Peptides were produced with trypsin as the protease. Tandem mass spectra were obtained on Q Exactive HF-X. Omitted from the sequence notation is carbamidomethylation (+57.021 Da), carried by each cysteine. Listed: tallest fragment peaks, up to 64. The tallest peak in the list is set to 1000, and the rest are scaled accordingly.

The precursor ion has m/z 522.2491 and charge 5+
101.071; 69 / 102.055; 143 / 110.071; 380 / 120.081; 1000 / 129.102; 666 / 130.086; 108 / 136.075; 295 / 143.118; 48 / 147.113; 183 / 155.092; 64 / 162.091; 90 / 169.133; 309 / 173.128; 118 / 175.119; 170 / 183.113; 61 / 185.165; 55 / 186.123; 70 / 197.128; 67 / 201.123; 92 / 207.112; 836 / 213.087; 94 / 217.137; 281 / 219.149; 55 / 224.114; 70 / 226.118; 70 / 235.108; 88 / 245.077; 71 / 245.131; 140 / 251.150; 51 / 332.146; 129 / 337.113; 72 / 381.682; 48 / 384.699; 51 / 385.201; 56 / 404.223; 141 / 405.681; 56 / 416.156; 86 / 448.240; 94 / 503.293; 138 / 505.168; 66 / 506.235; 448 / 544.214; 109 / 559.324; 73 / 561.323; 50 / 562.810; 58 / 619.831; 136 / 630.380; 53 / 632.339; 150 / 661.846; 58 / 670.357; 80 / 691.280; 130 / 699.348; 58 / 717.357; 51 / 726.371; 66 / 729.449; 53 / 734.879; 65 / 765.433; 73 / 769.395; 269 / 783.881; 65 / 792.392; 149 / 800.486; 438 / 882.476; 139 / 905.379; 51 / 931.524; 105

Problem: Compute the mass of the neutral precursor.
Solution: M = (m/z − 1.00728) × 5 = 2606.209 Da.

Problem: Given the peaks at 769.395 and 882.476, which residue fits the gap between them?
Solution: The spacing comes out at 113.081. That corresponds to leucine or isoleucine (L/I), residue mass 113.084.

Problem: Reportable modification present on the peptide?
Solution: The answer is no.

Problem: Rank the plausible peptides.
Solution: SFDYHQFVDETNNKIHEVTQR
Assignment confidence: very high, 99%

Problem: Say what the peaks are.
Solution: 120.081 = imm. F, 207.112 = a_2, 110.071 = imm. H, 136.075 = imm. Y, 769.395 = y_6, 175.119 = y_1, 632.339 = y_5, 792.392 = y_13^2+, 102.055 = imm. E, 404.223 = y_3, 882.476 = y_7, 503.293 = y_4, 619.831 = y_10^2+, 173.128 = internal VT-CO, 544.214 = internal DYHQ, 201.123 = internal VT, 235.108 = b_2, 416.156 = internal DYH, 670.357 = y_11^2+, 245.077 = internal DE, 101.071 = imm. Q, 726.371 = y_12-NH3^2+, 783.881 = y_13-NH3^2+, 734.879 = y_12^2+, 183.113 = internal VT-H2O, 661.846 = y_11-NH3^2+, 562.810 = y_9^2+, 385.201 = y_6^2+, 251.150 = internal IH

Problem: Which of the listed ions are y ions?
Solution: y1, y3, y4, y5, y6, y7, y9, y10, y11, y12 and y13.

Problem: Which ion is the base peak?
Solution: m/z 120.081: imm. F, the immonium ion of phenylalanine.

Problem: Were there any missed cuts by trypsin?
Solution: 1, on the C-terminal side of K14.

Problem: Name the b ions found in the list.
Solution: b2.